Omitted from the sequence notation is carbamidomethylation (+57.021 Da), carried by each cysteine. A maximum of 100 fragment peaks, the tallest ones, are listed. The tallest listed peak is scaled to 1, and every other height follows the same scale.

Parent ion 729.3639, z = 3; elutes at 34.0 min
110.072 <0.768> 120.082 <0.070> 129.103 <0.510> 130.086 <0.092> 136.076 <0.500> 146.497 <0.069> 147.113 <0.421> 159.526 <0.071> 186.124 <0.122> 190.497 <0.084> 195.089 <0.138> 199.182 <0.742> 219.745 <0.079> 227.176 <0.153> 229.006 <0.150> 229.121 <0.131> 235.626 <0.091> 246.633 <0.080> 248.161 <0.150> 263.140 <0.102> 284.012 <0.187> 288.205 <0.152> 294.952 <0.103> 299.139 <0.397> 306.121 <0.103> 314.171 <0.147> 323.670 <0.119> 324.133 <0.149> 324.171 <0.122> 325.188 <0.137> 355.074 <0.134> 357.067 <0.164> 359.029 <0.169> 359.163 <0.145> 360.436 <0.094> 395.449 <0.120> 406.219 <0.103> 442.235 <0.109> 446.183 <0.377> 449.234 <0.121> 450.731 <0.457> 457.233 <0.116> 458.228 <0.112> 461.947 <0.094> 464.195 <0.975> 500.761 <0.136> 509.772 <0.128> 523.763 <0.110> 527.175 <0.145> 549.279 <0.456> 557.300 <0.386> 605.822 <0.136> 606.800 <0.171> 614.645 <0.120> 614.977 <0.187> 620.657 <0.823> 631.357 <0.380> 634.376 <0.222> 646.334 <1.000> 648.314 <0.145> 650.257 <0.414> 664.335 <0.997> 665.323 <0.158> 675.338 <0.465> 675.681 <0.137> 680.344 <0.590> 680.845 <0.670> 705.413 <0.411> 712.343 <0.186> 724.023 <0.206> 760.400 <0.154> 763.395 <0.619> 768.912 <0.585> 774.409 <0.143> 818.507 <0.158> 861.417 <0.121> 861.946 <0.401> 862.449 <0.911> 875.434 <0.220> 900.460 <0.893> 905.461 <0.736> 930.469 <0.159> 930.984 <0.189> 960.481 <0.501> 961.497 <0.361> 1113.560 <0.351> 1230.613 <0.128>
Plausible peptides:
- YYHGEPLNVNVHVTNNSTK 99%
Formula: C96H144N28O31
Calculated mass: 2185.0552 Da
Precursor mass error: +6.7 ppm
Share of listed intensity explained: 40%
Backbone bonds with an ion: 10 of 18
Protein: Beta-arrestin-2 (ARRB2, P32121)
Location: 209-227
Taxon: Homo sapiens
Neutral mass: 2185.070 Da
Ion assignments: y1+ 147.113, y2+ 248.161, y4+ 449.234, y6+ 664.335, y7+ 763.395, y8+ 900.460, y8++ 450.731, y10+ 1113.560, y14++ 768.912, y16++ 861.946, y17++ 930.469, b3+ 464.195, b5+ 650.257, b12++ 712.343, y1-H2O+ 129.103, y1-NH3+ 130.086, y14-NH3++ 760.400, b3-H2O+ 446.183, a2+ 299.139, internal HGE-H2O 306.121, internal HGE 324.133, internal PLN 325.188, immonium H 110.072, immonium Y 136.076

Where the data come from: The analysed material came from Homo sapiens. Fragmentation was carried out by HCD.